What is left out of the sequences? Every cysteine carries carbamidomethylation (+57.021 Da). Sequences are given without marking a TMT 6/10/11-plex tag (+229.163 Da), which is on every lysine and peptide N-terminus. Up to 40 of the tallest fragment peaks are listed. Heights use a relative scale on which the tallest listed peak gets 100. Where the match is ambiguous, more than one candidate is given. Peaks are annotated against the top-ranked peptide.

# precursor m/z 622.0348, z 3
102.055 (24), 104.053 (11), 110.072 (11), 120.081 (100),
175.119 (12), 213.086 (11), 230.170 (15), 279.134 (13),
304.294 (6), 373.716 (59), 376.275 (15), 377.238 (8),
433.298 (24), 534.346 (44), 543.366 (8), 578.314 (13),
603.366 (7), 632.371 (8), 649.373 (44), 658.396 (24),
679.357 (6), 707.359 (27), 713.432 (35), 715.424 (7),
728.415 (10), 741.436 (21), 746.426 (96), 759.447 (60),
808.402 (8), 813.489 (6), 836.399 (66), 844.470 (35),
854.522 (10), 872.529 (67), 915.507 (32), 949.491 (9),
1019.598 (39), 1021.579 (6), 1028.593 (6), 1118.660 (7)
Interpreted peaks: imm. F = 120.081; PN(+0.98) internal = 213.086; whole tag = 230.170; y5(2+) = 373.716; y1 = 376.275; y2 = 433.298; y3 = 534.346; b3 = 543.366; y4 = 649.373; b4 = 658.396; y5-H2O = 728.415; b5-H2O = 741.436; y5 = 746.426; b5 = 759.447; b6-H2O = 854.522; b6 = 872.529; b7 = 1019.598; b8 = 1118.660
Suggested sequence: LTVDTIFVPN(+0.98)TGK - firm
Modifications: deamidation on N10 | Chemical formula: C80[13C]8H144N16[15N]2O25 | Calculated monoisotopic mass: 1863.0759 Da | Precursor error: +3.6 ppm | Bonds covered: 10 of 12 | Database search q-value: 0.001 | Protein match: Non-selective voltage-gated ion channel VDAC3 (Vdac3, Q9R1Z0) | Position in protein: 97-109 | Species: Rattus norvegicus

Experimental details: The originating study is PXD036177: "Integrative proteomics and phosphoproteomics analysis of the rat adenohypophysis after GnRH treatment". Material from Rattus norvegicus was analysed. The sample: material: adenohypophysis; multiplexed conditions: negative control and GnRH (gonadorelin) treated. For digestion, trypsin was used. Instrument used: Q Exactive HF. Fragmentation used: HCD.